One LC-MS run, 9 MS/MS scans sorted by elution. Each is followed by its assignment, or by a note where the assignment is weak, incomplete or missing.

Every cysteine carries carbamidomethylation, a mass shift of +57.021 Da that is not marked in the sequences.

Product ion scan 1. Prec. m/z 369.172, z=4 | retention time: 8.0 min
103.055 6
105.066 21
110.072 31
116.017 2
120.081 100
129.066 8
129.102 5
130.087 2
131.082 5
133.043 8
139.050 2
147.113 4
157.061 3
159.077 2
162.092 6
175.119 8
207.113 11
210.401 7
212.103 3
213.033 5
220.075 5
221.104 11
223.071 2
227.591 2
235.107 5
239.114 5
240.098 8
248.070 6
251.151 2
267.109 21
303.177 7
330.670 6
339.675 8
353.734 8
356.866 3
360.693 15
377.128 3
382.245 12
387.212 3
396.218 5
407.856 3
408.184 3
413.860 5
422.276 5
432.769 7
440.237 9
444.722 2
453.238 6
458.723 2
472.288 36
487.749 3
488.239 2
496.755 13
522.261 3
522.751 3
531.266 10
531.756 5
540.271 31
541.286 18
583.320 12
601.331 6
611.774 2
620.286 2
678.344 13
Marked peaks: 110.072: imm. H | 120.081: imm. F | 133.043: imm. C(cam) | 175.119: y1 | 207.113: a2 | 220.075: int. SC-28 | 221.104: int. HT-18 | 235.107: b2 | 239.114: int. HT | 248.070: int. SC | 251.151: int. LH | 303.177: y2 | 330.670: y5-18^2 | 339.675: y5^2 | 377.128: b3-18 | 387.212: y6-18^2 | 396.218: y6^2 | 413.860: y10^3 | 440.237: y3 | 444.722: y7-17^2 | 453.238: y7^2 | 487.749: y8-18^2 | 488.239: y8-17^2 | 496.755: y8^2 | 531.266: y9-18^2 | 531.756: y9-17^2 | 540.271: y9^2 | 541.286: y4 | 611.774: y10-17^2 | 620.286: y10^2 | 678.344: y5
Possible sequences:
1. FSCSSNLHTHQR, 0.99
Mods: only the fixed ones | From protein: Zinc finger protein 235 (ZNF235, Q14590) | Location: 440-451

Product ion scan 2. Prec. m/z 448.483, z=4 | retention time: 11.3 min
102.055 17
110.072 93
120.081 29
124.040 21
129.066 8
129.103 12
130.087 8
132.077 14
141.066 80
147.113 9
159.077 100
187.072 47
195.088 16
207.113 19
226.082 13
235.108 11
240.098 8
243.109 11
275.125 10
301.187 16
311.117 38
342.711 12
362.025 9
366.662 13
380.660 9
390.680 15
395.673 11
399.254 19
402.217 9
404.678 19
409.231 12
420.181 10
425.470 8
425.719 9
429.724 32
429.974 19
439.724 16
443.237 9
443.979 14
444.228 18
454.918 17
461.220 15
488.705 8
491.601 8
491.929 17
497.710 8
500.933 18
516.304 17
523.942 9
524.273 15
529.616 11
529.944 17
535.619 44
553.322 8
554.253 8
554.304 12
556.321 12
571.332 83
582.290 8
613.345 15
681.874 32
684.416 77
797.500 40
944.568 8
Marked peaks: 102.055: imm. E | 110.072: imm. H | 120.081: imm. F | 129.103: y1-18 | 130.087: y1-17 | 147.113: y1 | 159.077: a2 | 187.072: b2 | 195.088: int. HG | 207.113: int. SF-28 | 235.108: int. SF | 243.109: int. NQ | 301.187: y3 | 342.711: y6^2 | 380.660: b7^2 | 399.254: y7^2 | 409.231: y11^3 | 443.979: p-18^4 | 444.228: p-17^4 | 454.918: y12^3 | 488.705: b9-18^2 | 497.710: b9^2 | 516.304: y9^2 | 535.619: y14^3 | 554.253: b10^2 | 554.304: y5-17 | 571.332: y5 | 613.345: y11^2 | 681.874: y12^2 | 684.416: y6 | 797.500: y7 | 944.568: y8
Possible sequences:
1. GENQHGHSFLINRPGK, 0.99
Mods: none | From protein: Ciliogenesis and planar polarity effector 1 (CPLANE1, Q9H799) | Location: 3008-3023

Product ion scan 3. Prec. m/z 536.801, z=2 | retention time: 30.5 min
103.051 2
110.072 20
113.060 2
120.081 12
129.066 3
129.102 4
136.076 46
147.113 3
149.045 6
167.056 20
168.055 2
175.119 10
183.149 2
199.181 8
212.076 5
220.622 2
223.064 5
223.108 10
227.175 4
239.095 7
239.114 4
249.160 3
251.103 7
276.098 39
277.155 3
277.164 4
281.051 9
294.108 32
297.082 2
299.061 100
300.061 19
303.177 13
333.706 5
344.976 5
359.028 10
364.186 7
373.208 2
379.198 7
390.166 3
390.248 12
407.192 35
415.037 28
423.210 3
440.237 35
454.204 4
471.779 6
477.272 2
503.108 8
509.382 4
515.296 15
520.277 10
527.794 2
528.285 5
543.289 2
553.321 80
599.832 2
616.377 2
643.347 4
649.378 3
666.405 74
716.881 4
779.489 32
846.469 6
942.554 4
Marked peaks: 103.051: a1 | 110.072: imm. H | 136.076: imm. Y | 175.119: y1 | 199.181: int. LI-28 | 227.175: int. LI | 249.160: int. YL-28 | 276.098: b2-18 | 277.155: int. YL | 277.164: y4^2 | 294.108: b2 | 303.177: y2 | 333.706: y5^2 | 379.198: a3 | 390.248: y6^2 | 407.192: b3 | 423.210: y3-17 | 440.237: y3 | 471.779: y7^2 | 520.277: b4 | 527.794: p-18^2 | 528.285: p-17^2 | 553.321: y4 | 649.378: y5-17 | 666.405: y5 | 779.489: y6 | 942.554: y7
Possible sequences:
1. [Carbamyl]-SYLIIHQR, 0.50
2. [Carbamyl]-SYLLIHQR, 0.50

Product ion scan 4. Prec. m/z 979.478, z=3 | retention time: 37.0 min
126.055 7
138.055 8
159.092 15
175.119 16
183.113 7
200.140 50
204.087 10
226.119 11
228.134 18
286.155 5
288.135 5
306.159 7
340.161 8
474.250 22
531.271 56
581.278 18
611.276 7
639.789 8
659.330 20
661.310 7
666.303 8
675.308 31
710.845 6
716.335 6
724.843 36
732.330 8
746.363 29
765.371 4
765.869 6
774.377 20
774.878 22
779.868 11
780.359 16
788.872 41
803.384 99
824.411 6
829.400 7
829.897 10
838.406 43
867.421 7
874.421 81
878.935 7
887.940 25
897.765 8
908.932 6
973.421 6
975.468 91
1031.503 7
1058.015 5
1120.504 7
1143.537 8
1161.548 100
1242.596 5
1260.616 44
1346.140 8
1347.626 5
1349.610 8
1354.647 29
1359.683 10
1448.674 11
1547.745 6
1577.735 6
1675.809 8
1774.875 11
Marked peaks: 159.092: imm. W | 175.119: y1 | 200.140: a2 | 226.119: int. PQ | 228.134: b2 | 286.155: int. VW | 288.135: int. WT | 306.159: y2 | 340.161: int. PQN | 474.250: y4 | 531.271: y5 | 581.278: y11^2 | 659.330: y6 | 716.335: b13-17^2 | 724.843: b13^2 | 746.363: y7 | 779.868: b15-18^2 | 780.359: b15-17^2 | 788.872: b15^2 | 803.384: y8 | 829.400: b16-18^2 | 829.897: b16-17^2 | 838.406: b16^2 | 874.421: y9 | 878.935: b17-18^2 | 887.940: b17^2 | 975.468: y10 | 1031.503: b19^2 | 1058.015: b20-18^2 | 1143.537: y11-18 | 1161.548: y11 | 1242.596: y12-18 | 1260.616: y12 | 1346.140: y26-17^2 | 1347.626: b12 | 1354.647: y26^2 | 1359.683: y13 | 1448.674: b13 | 1675.809: b16 | 1774.875: b17
Possible sequences:
1. NLPQNTGLHDQETGAVVWTAGSQGPAMR picked at isotope +1, 0.90
Mods: none | From protein: Zinc finger and SCAN domain-containing protein 32 (ZSCAN32, Q9NX65) | Location: 187-214

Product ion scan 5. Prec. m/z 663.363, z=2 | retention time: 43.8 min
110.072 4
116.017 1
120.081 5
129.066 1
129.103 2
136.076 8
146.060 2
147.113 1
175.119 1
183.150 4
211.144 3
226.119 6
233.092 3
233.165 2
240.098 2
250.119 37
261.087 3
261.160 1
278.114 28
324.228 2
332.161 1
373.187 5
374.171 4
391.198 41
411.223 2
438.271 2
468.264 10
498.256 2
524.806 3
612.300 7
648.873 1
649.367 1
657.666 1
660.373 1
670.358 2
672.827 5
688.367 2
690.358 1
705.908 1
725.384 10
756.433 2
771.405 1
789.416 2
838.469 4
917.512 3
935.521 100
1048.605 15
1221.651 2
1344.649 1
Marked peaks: 129.103: y1-18 | 136.076: imm. Y | 147.113: y1 | 183.150: int. LP-28 | 211.144: int. LP | 250.119: a2 | 261.087: b2-17 | 278.114: b2 | 324.228: int. LPI | 373.187: b3-18 | 374.171: b3-17 | 391.198: b3 | 411.223: y3 | 438.271: int. PILN | 468.264: y8^2 | 498.256: y4 | 524.806: y9^2 | 612.300: y5 | 688.367: int. PILNSY | 725.384: y6 | 838.469: y7 | 917.512: y8-18 | 935.521: y8 | 1048.605: y9
Possible sequences:
1. NYLPILNSYTK, 0.99
Mods: none | From protein: CLOCK-interacting pacemaker (CIPC, Q9C0C6) | Location: 152-162

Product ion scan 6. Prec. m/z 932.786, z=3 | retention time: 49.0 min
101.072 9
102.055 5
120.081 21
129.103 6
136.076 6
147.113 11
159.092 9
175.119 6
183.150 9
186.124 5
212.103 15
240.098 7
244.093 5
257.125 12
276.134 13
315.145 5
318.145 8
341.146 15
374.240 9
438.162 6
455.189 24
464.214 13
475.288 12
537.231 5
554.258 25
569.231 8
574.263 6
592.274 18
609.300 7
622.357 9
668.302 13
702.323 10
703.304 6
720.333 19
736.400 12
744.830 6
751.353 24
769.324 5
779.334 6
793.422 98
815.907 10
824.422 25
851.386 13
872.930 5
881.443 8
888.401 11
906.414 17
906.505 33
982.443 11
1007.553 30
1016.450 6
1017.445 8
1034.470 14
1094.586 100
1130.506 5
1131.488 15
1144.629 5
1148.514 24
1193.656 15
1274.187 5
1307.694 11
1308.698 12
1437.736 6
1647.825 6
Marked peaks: 101.072: imm. Q | 102.055: imm. E | 120.081: imm. F | 129.103: y1-18 | 147.113: y1 | 159.092: imm. W | 212.103: int. NP | 244.093: int. NE | 257.125: int. QQ | 276.134: int. FQ | 315.145: int. QW | 318.145: b3-18 | 341.146: int. PNE | 374.240: y3 | 455.189: int. NPNE | 464.214: b4 | 475.288: y4 | 554.258: int. PNENV | 574.263: b5-18 | 592.274: b5 | 622.357: y5 | 702.323: b6-18 | 703.304: b6-17 | 720.333: b6 | 736.400: y6 | 793.422: y7 | 815.907: y15-17^2 | 824.422: y15^2 | 872.930: y16-17^2 | 881.443: y16^2 | 888.401: b7-18 | 906.414: b7 | 906.505: y8 | 1007.553: y9 | 1017.445: b8-17 | 1034.470: b8 | 1094.586: y10 | 1130.506: b9-18 | 1131.488: b9-17 | 1148.514: b9 | 1193.656: y11 | 1307.694: y12 | 1308.698: y12 M+1 | 1647.825: y15
Possible sequences:
1. TSFQQQWQNPNENVSTIGNFTNLK picked at isotope +1, 0.90
Mods: none | From protein: Retroelement silencing factor 1 (RESF1, Q9HCM1) | Location: 318-341

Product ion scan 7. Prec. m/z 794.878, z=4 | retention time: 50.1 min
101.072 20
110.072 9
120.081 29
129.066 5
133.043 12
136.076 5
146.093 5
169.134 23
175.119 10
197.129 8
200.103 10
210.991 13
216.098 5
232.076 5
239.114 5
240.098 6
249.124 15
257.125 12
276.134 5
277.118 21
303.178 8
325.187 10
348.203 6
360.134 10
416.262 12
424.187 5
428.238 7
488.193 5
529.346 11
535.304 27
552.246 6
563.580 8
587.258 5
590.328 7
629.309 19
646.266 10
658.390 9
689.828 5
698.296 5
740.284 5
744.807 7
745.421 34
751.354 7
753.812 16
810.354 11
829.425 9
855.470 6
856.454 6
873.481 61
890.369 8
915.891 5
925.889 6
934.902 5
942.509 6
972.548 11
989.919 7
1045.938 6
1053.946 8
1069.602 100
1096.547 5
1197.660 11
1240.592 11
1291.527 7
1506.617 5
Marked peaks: 101.072: imm. Q | 110.072: imm. H | 120.081: imm. F | 133.043: imm. C(cam) | 169.134: int. PV-28 | 175.119: y1 | 197.129: int. PV | 200.103: int. AQ | 216.098: int. SQ | 232.076: int. CA | 249.124: a2 | 257.125: int. QQ | 276.134: int. FQ | 277.118: b2 | 303.178: y2 | 325.187: int. QPV | 360.134: int. CAQ | 416.262: y3 | 424.187: b3 | 428.238: y7-18^2 | 488.193: int. CAQQ | 529.346: y4 | 535.304: y9^2 | 552.246: b4 | 590.328: y10-18^2 | 646.266: b11^2 | 658.390: y5 | 744.807: b13-18^2 | 745.421: y6 | 753.812: b13^2 | 810.354: b14^2 | 855.470: y7-18 | 856.454: y7-17 | 873.481: y7 | 890.369: b15^2 | 925.889: b16^2 | 972.548: y8 | 989.919: b17^2 | 1053.946: b18^2 | 1069.602: y9 | 1197.660: y10 | 1291.527: b11 | 1506.617: b13
Possible sequences:
1. FEFQPHMGDMASQLCAQQPVQSELLQR picked at isotope +1, 0.90
Mods: only the fixed ones | From protein: SLIT-ROBO Rho GTPase-activating protein 2B (SRGAP2B, P0DMP2) | Location: 342-368

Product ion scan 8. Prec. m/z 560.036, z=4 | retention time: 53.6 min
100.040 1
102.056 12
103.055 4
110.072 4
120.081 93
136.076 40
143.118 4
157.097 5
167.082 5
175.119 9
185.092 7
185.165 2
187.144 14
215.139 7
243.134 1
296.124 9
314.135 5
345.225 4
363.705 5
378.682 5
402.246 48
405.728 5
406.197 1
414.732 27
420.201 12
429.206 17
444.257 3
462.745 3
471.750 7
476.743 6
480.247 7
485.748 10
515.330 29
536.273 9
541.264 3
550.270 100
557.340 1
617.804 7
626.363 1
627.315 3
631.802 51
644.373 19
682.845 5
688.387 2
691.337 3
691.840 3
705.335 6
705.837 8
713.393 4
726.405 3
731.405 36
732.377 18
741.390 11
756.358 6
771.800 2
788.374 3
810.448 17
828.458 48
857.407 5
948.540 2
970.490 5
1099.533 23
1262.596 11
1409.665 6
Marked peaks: 102.056: imm. E | 110.072: imm. H | 120.081: imm. F | 136.076: imm. Y | 157.097: int. PS-28 | 167.082: int. PS-18 | 175.119: y1 | 185.092: int. PS | 187.144: int. TL-28 | 215.139: int. TL | 243.134: int. LE | 296.124: int. PSE-18 | 314.135: int. PSE | 345.225: y3 | 378.682: b5^2 | 402.246: y4 | 405.728: y8-18^2 | 406.197: int. LEY | 414.732: y8^2 | 420.201: b6-18^2 | 429.206: b6^2 | 476.743: b7-18^2 | 480.247: b3 | 485.748: b7^2 | 515.330: y5 | 541.264: b8-18^2 | 550.270: b8^2 | 626.363: y6-18 | 627.315: b4 | 631.802: b9^2 | 644.373: y6 | 705.335: b10^2 | 705.837: b10^2 M+1 | 713.393: y7-18 | 731.405: y7 | 732.377: y13-18^2 | 741.390: y13^2 | 756.358: b5 | 788.374: b12-18^2 | 810.448: y8-18 | 828.458: y8 | 857.407: b6 | 970.490: b7 | 1099.533: b8 | 1262.596: b9 | 1409.665: b10
Possible sequences:
1. RWHFETLEYFPSELGGLR, 0.99
Mods: none | From protein: Peptide chain release factor 1-like, mitochondrial (MTRF1L, Q9UGC7) | Location: 161-178

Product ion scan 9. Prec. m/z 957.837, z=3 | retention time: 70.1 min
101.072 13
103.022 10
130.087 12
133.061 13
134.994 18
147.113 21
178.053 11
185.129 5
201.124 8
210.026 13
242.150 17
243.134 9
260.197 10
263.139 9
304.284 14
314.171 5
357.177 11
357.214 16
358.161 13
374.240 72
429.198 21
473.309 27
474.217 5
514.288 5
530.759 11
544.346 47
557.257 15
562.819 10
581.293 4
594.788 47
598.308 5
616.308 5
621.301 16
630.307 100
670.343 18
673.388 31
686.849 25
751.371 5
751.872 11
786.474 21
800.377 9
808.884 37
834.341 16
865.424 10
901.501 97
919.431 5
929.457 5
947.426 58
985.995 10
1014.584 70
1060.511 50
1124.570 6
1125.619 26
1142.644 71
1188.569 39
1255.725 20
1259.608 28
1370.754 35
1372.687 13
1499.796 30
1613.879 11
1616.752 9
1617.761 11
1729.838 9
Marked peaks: 101.072: imm. Q | 130.087: y1-17 | 147.113: y1 | 185.129: int. AL | 201.124: int. SI | 242.150: int. LQ | 243.134: int. LE | 260.197: y2 | 314.171: int. ALE | 357.177: int. DIQ | 357.214: y3-17 | 358.161: int. LED | 374.240: y3 | 429.198: int. ALED | 473.309: y4 | 474.217: b8^2 | 530.759: b9^2 | 544.346: y5 | 562.819: y10-18^2 | 594.788: b10^2 | 621.301: b11-18^2 | 630.307: b11^2 | 673.388: y6 | 686.849: b12^2 | 751.371: b13^2 | 786.474: y7 | 800.377: b14-17^2 | 808.884: b14^2 | 834.341: b7 | 865.424: b15^2 | 901.501: y8 | 919.431: a8 | 929.457: b16^2 | 947.426: b8 | 985.995: b17^2 | 1014.584: y9 | 1060.511: b9 | 1124.570: b10-64 | 1125.619: y10-17 | 1142.644: y10 | 1188.569: b10 | 1255.725: y11 | 1259.608: b11 | 1370.754: y12 | 1372.687: b12 | 1499.796: y13 | 1616.752: b14 | 1617.761: b14 M+1 | 1729.838: b15
Possible sequences:
1. NAERM[Oxidation]ESILQALEDIQLDLEAVNIK, 0.99
Mods: oxidation on M5 | From protein: Testis-specific Y-encoded-like protein 2 (TSPYL2, Q9H2G4) | Location: 208-232

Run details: Sample origin: Homo sapiens. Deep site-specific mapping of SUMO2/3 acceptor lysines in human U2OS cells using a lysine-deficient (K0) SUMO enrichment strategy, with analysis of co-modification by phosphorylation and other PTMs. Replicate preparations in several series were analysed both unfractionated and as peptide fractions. Recorded for this sample: strain: U2OS; material: cells; method: Q Exactive HF; fraction: F5. Peptides were generated by digestion with trypsin. Fragmented by HCD.